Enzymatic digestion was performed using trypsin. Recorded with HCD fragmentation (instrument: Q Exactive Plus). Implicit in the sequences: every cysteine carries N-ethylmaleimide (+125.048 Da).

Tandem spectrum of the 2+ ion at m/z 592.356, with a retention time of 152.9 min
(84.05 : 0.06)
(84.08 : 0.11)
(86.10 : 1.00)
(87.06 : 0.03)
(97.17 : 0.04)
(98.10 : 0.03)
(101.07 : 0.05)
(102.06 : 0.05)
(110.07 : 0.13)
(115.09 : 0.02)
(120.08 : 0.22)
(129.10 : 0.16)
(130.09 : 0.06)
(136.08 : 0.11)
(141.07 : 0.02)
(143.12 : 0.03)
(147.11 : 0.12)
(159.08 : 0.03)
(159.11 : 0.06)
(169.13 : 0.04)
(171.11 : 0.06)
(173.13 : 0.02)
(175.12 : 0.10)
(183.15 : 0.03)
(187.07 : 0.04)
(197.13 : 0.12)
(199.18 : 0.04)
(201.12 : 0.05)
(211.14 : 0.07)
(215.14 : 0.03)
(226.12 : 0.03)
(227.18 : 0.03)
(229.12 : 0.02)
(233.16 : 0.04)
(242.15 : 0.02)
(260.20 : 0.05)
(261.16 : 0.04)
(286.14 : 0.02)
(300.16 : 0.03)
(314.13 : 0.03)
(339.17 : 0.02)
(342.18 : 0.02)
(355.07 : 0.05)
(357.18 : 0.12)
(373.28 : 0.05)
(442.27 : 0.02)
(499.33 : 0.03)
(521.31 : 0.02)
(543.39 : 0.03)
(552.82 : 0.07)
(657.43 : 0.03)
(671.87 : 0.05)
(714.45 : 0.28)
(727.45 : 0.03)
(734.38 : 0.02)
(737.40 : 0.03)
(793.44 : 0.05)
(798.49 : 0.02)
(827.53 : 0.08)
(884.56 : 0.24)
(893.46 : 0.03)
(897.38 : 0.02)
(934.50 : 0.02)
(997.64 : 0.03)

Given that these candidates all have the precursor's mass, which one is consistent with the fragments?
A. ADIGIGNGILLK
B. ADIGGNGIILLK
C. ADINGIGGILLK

The answer is A.

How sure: very high
Annotation: 86.10 = immonium L/I, 714.45 = y7, 884.56 = y9, 129.10 = y1-H2O, 357.18 = b4, 147.11 = y1, 84.08 = immonium K-NH3, 827.53 = y8, 130.09 = y1-NH3, 171.11 = internal IG, 373.28 = y3, 201.12 = internal DI-CO, 260.20 = y2, 187.07 = b2, 199.18 = internal IL-CO, 499.33 = y10(2+), 997.64 = y10, 657.43 = y6, 143.12 = internal IG-CO, 87.06 = immonium N, 543.39 = y5, 227.18 = internal IL, 300.16 = b3, 159.08 = a2, 339.17 = b4-H2O, 342.18 = internal GIGN, 286.14 = internal DIG, 229.12 = internal DI